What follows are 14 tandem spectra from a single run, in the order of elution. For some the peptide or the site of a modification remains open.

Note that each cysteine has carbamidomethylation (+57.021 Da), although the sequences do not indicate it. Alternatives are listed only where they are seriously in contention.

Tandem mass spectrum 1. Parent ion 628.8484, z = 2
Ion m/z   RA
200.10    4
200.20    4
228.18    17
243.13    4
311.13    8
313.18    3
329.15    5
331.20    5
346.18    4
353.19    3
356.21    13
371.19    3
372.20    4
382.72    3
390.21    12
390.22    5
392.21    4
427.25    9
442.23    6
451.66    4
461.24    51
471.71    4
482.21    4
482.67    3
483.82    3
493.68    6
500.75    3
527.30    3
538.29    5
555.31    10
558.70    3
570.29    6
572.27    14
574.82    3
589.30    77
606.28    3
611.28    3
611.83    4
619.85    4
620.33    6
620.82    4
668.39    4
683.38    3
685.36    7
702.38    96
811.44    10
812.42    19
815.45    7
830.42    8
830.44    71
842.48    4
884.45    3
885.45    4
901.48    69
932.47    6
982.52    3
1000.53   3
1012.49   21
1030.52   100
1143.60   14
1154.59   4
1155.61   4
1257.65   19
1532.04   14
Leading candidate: LLEAQLQAQSR (prob. 0.99)
Calculated monoisotopic mass: 1255.6884 Da; Cleavages seen: 8 of 10; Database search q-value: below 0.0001; Protein's organism: Bos taurus; Observed mass: 1255.682 Da; Order not shown by the fragments: Q9-R11
Peaks accounted for: internal LE 243.13; internal AQL 313.18; b3 356.21; y3-H2O 372.20; y3 390.21; b4 427.25; y8-H2O^2 442.23; y4 461.24; b5-NH3 538.29; b5 555.31; y5-NH3 572.27; y5 589.30; prec-H2O^2 619.85; prec-NH3^2 620.33; b6 668.39; y6-NH3 685.36; y6 702.38; y7 830.44; y8-NH3 884.45; y8 901.48; y9-H2O 1012.49; y9 1030.52; y10 1143.60

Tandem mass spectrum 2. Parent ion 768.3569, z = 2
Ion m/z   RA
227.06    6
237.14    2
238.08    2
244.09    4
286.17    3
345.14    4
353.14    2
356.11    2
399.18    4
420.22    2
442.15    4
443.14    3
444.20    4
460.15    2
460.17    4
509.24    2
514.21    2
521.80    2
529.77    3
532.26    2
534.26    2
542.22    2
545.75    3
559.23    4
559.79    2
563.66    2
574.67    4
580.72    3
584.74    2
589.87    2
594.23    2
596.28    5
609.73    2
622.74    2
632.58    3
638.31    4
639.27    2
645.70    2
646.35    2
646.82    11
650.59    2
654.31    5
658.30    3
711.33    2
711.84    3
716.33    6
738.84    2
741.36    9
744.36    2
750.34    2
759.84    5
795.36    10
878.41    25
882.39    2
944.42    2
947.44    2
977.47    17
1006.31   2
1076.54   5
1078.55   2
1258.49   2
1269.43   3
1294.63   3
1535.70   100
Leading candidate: NETDVVHSSFCLK (prob. 0.99)
Calculated monoisotopic mass: 1534.7086 Da; Cleavages seen: 9 of 12; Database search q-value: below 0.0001; Protein's organism: Bos taurus; Observed mass: 1534.699 Da; Order not shown by the fragments: S9-F10, C11-K13
Peaks accounted for: b2-NH3 227.06; b2 244.09; b3 345.14; y3 420.22; b4-H2O 442.15; b4-NH3 443.14; b4 460.17; y9-H2O^2 529.77; b5 559.23; y10^2 596.28; y11-NH3^2 638.31; y11^2 646.82; y5 654.31; b6 658.30; y12^2 711.33; y12^2 13C 711.84; y6 741.36; prec-NH3^2 759.84; b7 795.36; y7 878.41; b8 882.39; y8 977.47; y9 1076.54; b11-H2O 1258.49; prec 1535.70

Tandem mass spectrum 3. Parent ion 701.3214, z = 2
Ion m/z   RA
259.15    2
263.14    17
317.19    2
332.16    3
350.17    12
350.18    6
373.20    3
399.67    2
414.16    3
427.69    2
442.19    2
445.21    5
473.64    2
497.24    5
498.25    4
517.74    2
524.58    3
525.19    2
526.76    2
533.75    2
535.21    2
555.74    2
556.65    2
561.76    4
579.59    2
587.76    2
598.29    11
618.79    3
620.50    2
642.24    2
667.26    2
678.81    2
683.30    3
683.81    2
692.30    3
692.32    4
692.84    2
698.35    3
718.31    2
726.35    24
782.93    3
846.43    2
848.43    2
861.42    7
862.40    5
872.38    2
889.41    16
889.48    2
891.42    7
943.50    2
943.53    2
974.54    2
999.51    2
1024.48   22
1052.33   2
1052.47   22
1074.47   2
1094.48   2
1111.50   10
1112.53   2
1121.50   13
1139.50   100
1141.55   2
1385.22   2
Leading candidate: VYSCM[+15.9949]NNKLEK (prob. 0.60)
Observed mass: 1400.628 Da
Peaks accounted for: b2 263.14; b3-H2O 332.16; b3 350.17; y8-H2O^2 517.74; prec-H2O^2 692.32; y8 1052.47; y9-H2O 1121.50; y9 1139.50

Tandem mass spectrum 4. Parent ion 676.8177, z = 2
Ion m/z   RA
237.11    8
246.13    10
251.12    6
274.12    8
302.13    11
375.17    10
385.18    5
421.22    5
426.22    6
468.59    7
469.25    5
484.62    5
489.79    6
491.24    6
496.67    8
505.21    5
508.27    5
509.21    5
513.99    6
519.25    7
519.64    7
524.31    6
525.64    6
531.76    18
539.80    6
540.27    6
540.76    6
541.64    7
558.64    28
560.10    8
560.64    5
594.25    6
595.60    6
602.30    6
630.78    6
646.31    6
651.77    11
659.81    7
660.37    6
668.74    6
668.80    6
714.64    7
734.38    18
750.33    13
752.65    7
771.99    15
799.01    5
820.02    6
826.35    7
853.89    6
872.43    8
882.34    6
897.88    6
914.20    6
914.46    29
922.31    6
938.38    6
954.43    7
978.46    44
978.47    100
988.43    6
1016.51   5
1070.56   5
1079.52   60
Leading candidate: CLTPM[+15.9949]MSEVIR (prob. 0.85)
Calculated monoisotopic mass: 1351.6298 Da; Cleavages seen: 3 of 10; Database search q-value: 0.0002; Observed mass: 1351.621 Da; Order not shown by the fragments: C1-L2, P4-M5, M6-R11
Peaks accounted for: a2 246.13; b2 274.12; b3 375.17; y9-NH3^2 531.76; y9^2 540.27; y6 734.38; y8 978.47; y9 1079.52

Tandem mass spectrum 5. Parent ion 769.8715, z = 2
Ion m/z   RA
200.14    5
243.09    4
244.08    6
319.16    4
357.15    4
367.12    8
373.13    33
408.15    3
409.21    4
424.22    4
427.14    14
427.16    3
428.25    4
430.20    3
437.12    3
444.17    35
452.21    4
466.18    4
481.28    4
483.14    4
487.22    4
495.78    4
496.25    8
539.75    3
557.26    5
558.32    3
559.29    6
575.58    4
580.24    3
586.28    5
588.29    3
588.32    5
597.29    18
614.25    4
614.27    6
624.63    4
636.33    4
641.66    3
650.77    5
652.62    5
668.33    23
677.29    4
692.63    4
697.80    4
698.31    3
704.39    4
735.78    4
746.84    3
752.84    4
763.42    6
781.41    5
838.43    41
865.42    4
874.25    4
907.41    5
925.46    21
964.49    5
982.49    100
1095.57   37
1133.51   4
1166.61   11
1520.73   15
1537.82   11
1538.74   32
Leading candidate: DQEALGSGLATSSFR (prob. 0.99)
Calculated monoisotopic mass: 1537.7372 Da; Cleavages seen: 10 of 14; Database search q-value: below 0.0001; Protein's organism: Bos taurus; Observed mass: 1537.728 Da; Order not shown by the fragments: D1-E3, S13-R15
Peaks accounted for: b3 373.13; y3 409.21; b4-NH3 427.14; b4 444.17; y4 496.25; b5 557.26; a6 586.28; y5 597.29; b6 614.27; y6 668.33; y7-H2O 763.42; y7 781.41; y8 838.43; y9 925.46; y10-H2O 964.49; y10 982.49; y11 1095.57; y12 1166.61; prec 1538.74

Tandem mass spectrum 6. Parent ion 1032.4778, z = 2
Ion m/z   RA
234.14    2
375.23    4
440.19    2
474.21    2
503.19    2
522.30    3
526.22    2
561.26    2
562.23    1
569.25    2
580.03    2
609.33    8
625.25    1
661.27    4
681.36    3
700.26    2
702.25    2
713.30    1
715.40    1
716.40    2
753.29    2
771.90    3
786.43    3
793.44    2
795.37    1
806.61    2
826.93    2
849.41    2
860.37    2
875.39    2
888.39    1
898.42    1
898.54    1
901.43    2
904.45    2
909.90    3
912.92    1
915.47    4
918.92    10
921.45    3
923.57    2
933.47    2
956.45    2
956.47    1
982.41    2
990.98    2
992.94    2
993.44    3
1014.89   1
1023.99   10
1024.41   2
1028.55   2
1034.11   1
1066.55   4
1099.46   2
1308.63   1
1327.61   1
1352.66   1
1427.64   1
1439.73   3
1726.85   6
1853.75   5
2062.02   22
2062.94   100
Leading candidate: NISYM[+15.9949]SGGTATGDAISFTVR (prob. 0.90)
Calculated monoisotopic mass: 2062.9630 Da; Cleavages seen: 10 of 19; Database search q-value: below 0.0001; Protein's organism: Bos taurus; Observed mass: 2062.941 Da; Order not shown by the fragments: N1-I2, Y4-M5, G7-A10, G12-D13, A14-I15, T18-R20
Peaks accounted for: y3 375.23; y4 522.30; b5-CH4SO 561.26; y5 609.33; b5 625.25; y7 793.44; y17^2 875.39; y18-H2O^2 909.90; y18^2 918.92; prec-NH3^2 1023.99; y10 1066.55; b11 1099.46; y14 1352.66; y15 1439.73

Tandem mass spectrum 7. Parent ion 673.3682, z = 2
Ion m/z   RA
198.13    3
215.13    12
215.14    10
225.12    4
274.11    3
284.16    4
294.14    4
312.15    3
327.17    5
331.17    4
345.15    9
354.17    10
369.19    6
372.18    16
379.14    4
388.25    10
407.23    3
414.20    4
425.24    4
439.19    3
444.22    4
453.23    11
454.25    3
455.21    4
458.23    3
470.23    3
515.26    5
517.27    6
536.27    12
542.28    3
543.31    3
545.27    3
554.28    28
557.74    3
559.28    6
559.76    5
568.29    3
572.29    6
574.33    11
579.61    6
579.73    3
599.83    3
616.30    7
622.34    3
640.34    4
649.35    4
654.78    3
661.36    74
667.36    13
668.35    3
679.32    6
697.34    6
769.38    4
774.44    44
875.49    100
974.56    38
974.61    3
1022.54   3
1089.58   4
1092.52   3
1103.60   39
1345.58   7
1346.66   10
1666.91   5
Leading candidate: ELEVTISWAVAK (prob. 0.99)
Calculated monoisotopic mass: 1344.7289 Da; Cleavages seen: 7 of 11; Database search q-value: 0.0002; Protein's organism: Bos taurus; Observed mass: 1344.722 Da; Order not shown by the fragments: E1-L2, A9-K12
Peaks accounted for: b2-H2O 225.12; internal SW 274.11; internal SWA 345.15; b3 372.18; y4 388.25; internal SWAV 444.22; b4-H2O 453.23; internal ISWA 458.23; b5-H2O 554.28; b5 572.29; y5 574.33; y6 661.36; b6-H2O 667.36; y7 774.44; y8 875.49; y9 974.56; y10 1103.60

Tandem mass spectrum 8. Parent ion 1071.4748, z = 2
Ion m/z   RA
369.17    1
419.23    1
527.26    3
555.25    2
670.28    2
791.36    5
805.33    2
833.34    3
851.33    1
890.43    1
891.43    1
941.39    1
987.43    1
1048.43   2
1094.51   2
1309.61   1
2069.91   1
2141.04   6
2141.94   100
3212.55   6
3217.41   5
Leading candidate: APEAWDYSQGFVNEEMIR (prob. 0.90)
Calculated monoisotopic mass: 2140.9524 Da; Cleavages seen: 9 of 17; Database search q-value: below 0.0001; Protein's organism: Bos taurus; Observed mass: 2140.935 Da; Order not shown by the fragments: A1-P2, E3-A4, S8-Q9, G10-F11, N13-E15, M16-R18
Peaks accounted for: b4 369.17; y3 419.23; b5 555.25; b6 670.28; y6 791.36; b7 833.34; y7 890.43; y16^2 987.43; b9 1048.43; y9 1094.51; y11 1309.61; prec 2141.94

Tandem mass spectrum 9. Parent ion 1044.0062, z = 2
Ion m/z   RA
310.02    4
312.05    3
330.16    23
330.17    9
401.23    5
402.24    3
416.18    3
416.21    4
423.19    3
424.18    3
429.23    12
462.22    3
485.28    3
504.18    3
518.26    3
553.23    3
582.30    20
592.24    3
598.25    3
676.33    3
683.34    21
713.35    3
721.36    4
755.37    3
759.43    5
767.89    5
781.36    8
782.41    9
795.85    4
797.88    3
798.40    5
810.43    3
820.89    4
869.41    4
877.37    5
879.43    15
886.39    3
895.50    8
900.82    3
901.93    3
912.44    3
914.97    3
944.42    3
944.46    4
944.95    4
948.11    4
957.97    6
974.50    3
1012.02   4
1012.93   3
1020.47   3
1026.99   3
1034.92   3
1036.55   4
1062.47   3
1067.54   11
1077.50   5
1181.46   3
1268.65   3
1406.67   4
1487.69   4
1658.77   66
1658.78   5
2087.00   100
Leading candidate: TVEVPM[+15.9949]M[+15.9949]SIGDLVTPYFR (prob. 0.90)
Calculated monoisotopic mass: 2086.0115 Da; Cleavages seen: 9 of 17; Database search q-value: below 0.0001; Protein's organism: Bos taurus; Observed mass: 2085.998 Da; Order not shown by the fragments: T1-E3, M6-I9, P15-R18
Peaks accounted for: b3 330.16; b4 429.23; y4 582.30; y5 683.34; y13^2 781.36; y6 782.41; y14-H2O^2 820.89; y15^2 879.43; y7 895.50; b9 1020.47; y9 1067.54; b10 1077.50; b14-H2O 1487.69; y14 1658.78; prec 2087.00

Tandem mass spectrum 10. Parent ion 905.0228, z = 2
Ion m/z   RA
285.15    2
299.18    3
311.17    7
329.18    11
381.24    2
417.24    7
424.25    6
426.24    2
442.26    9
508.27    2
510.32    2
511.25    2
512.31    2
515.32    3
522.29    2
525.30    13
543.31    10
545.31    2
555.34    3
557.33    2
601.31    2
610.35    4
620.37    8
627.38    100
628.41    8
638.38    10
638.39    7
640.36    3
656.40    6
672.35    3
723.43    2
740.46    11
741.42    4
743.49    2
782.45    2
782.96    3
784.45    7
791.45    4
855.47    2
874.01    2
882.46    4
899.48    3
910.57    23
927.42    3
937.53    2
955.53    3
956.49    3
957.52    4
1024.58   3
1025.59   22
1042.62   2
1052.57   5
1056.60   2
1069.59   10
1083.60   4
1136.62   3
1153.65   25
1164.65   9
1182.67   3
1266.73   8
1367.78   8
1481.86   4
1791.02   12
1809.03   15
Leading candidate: VQTLTLQDGLIPLEIR (prob. 0.99)
Calculated monoisotopic mass: 1808.0407 Da; Cleavages seen: 12 of 15; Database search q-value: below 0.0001; Protein's organism: Bos taurus; Observed mass: 1808.031 Da; Order not shown by the fragments: P12-L13, E14-R16
Peaks accounted for: b3-H2O 311.17; b3 329.18; y3 417.24; b4-H2O 424.25; b4 442.26; y4-H2O 512.31; a5 515.32; b5-H2O 525.30; b5 543.31; y5-NH3 610.35; y5 627.38; b6-H2O 638.39; b6 656.40; y6-NH3 723.43; y6 740.46; y14-H2O^2 782.45; y14-H2O^2 13C 782.96; b7 784.45; y14^2 791.45; y15^2 855.47; b8-NH3 882.46; b8 899.48; y8 910.57; b9 956.49; y9 1025.59; b10-NH3 1052.57; b10 1069.59; y10-NH3 1136.62; y10 1153.65; b11-H2O 1164.65; b11 1182.67; y11 1266.73; y12 1367.78; prec 1809.03

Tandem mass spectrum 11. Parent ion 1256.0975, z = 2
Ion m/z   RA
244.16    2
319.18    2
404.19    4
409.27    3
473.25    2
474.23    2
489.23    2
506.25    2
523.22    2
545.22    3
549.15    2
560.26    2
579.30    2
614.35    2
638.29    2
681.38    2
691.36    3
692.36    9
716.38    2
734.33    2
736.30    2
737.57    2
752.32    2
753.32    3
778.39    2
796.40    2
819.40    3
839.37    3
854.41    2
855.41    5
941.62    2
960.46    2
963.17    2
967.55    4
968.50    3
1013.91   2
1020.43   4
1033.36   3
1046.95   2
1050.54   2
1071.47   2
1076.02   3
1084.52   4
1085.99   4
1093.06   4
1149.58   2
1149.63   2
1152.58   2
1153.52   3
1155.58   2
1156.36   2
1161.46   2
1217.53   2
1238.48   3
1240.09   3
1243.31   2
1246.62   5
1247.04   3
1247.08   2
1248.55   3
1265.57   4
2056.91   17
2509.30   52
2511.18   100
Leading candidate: LIDLPEDYSSLINQASNFSCPK (prob. 0.90)
Calculated monoisotopic mass: 2510.1999 Da; Cleavages seen: 9 of 21; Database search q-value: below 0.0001; Protein's organism: Bos taurus; Observed mass: 2510.180 Da; Order not shown by the fragments: L1-L4, P5-E6, Y8-L11, I12-A15, F18-S19, P21-K22
Peaks accounted for: y2 244.16; y3 404.19; y5 638.29; b6 681.38; y6-H2O 734.33; y6 752.32; b7-H2O 778.39; b7 796.40; y7 839.37; y9-H2O 1020.43; b11 1246.62; prec-H2O^2 1247.08; y11-NH3 1248.55; y11 1265.57; y18 2056.91; prec 2511.18

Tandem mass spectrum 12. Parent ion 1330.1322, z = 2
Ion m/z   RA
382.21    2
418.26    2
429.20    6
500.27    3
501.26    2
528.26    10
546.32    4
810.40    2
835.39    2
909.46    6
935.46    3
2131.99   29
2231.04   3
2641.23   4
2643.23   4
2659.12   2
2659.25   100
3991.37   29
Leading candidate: AEEVVPNAVYQFSQYVCEQTGLK (prob. 0.90)
Calculated monoisotopic mass: 2658.2636 Da; Cleavages seen: 7 of 22; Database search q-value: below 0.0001; Protein's organism: Bos taurus; Observed mass: 2658.250 Da; Order not shown by the fragments: A1-V4, P6-A8, Y10-V16, C17-E18, T20-K23
Peaks accounted for: internal VPNA 382.21; y4 418.26; b4 429.20; a5 500.27; b5 528.26; y5 546.32; b8 810.40; y7 835.39; b9 909.46; y18 2131.99; y19 2231.04; prec 2659.25

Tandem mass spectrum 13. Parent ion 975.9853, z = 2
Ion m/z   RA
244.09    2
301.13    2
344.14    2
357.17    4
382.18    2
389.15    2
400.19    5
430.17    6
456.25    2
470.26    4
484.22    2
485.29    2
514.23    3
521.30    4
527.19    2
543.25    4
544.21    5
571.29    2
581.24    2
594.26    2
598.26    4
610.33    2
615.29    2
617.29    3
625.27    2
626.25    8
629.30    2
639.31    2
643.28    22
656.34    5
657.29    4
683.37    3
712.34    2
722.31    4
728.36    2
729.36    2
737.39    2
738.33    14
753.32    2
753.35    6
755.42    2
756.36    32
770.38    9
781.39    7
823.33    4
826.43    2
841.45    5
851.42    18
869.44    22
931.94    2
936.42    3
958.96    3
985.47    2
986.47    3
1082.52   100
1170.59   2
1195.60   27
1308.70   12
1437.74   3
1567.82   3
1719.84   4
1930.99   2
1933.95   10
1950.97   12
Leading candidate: VNWNEILPGFEMNFIK (prob. 0.99)
Calculated monoisotopic mass: 1949.9710 Da; Cleavages seen: 8 of 15; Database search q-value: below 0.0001; Protein's organism: Bos taurus; Observed mass: 1949.956 Da; Order not shown by the fragments: V1-W3, G9-F10, E11-M12, N13-K16
Peaks accounted for: internal NE 244.09; internal NEI 357.17; b3-H2O 382.18; b3 400.19; internal WNE 430.17; internal NEIL 470.26; b4 514.23; y4 521.30; internal WNEI 543.25; internal NWNE 544.21; a5 615.29; b5-H2O 625.27; b5-NH3 626.25; b5 643.28; b6 756.36; y6 781.39; a7 841.45; b7-H2O 851.42; b7 869.44; y8 985.47; y9 1082.52; b10 1170.59; y10 1195.60; y11 1308.70; y12 1437.74; y14-H2O 1719.84; prec 1950.97

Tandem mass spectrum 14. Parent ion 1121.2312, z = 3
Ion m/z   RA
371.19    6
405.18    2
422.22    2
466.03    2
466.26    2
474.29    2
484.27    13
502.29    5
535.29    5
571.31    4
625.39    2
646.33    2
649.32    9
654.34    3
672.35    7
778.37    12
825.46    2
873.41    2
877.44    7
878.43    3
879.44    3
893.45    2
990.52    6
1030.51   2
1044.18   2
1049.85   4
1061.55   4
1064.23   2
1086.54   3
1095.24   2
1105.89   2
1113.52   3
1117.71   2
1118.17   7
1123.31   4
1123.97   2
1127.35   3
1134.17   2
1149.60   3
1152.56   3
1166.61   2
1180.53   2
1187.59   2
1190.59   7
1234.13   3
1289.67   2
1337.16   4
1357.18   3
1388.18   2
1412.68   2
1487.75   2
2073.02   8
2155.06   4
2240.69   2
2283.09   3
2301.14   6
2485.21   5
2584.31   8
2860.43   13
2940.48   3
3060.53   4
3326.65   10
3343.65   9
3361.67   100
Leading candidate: TLSSISTSTDAASVVHSTDLVVEAIVENLQM[+15.9949]K (prob. 0.90)
Calculated monoisotopic mass: 3360.6970 Da; Cleavages seen: 15 of 31; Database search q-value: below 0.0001; Protein's organism: Bos taurus; Observed mass: 3360.672 Da; Order not shown by the fragments: T1-L2, S4-I5, S6-T9, D10-A11, A12-T18, D19-V21, Q30-K32
Peaks accounted for: b4-H2O 371.19; y3-NH3 405.18; a5 474.29; b5-H2O 484.27; b5 502.29; y4 535.29; b6-H2O 571.31; y5 649.32; b7-H2O 672.35; y6 778.37; b18^2 873.41; y7 877.44; b9 878.43; y8 990.52; y30^3 1049.85; y9 1061.55; b22^2 1086.54; y21^2 1149.60; y10 1190.59; b25-H2O^2 1234.13; y11 1289.67; b27^2 1357.18; b21 2073.02; b23-H2O 2283.09; b23 2301.14; b25 2485.21; b26 2584.31; y27 2860.43; b29 2940.48; y29 3060.53; prec 3361.67

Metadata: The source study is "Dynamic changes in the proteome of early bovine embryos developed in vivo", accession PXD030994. Origin (species): Bos taurus. Experimental condition: strain: Holstein (donor dams); material: pooled embryos; setting: developed in vivo; time: 8-12 cell stage. Protease for the digest: trypsin. Instrument used: timsTOF Pro.